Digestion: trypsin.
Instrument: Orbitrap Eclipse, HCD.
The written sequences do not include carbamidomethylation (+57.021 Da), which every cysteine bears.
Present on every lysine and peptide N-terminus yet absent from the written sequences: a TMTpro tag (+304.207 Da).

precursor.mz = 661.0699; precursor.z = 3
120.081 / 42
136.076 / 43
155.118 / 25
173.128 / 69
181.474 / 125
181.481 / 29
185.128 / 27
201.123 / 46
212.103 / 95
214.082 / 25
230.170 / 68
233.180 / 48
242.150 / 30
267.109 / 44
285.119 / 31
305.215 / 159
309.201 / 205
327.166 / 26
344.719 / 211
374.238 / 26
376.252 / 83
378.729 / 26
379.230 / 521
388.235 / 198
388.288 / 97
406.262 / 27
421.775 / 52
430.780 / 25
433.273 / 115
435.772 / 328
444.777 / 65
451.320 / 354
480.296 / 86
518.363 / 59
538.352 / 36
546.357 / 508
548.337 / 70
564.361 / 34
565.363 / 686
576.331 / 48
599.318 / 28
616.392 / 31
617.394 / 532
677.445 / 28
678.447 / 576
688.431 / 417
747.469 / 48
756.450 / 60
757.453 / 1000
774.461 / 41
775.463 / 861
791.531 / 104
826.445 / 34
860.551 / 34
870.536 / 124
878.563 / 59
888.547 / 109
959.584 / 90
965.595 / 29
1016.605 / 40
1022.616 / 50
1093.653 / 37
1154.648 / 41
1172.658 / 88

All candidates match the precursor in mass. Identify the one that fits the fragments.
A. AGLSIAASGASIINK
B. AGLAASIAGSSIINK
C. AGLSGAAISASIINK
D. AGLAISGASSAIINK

The answer is AGLAASIAGSSIINK, option B. How many b and y ions match? 10 for A, 17 for B, 8 for C and 8 for D.

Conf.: 99%
Marked peaks: y1+ 451.320, y2+ 565.363, y3+ 678.447, y4+ 791.531, y5+ 878.563, y6+ 965.595, y7+ 1022.616, y8+ 1093.653, b1+ 376.252, b2+ 433.273, b3+ 546.357, b4+ 617.394, b5+ 688.431, b6+ 775.463, b7+ 888.547, b8+ 959.584, b9+ 1016.605, y2-NH3+ 548.337, y5-H2O+ 860.551, y5-H2O++ 430.780, b6-H2O+ 757.453, b7-H2O+ 870.536, b11-H2O+ 1172.658, a3+ 518.363, a6+ 747.469, internal SI-CO 173.128, internal LA 185.128, internal SI 201.123, internal GLA 242.150, intact tag 305.215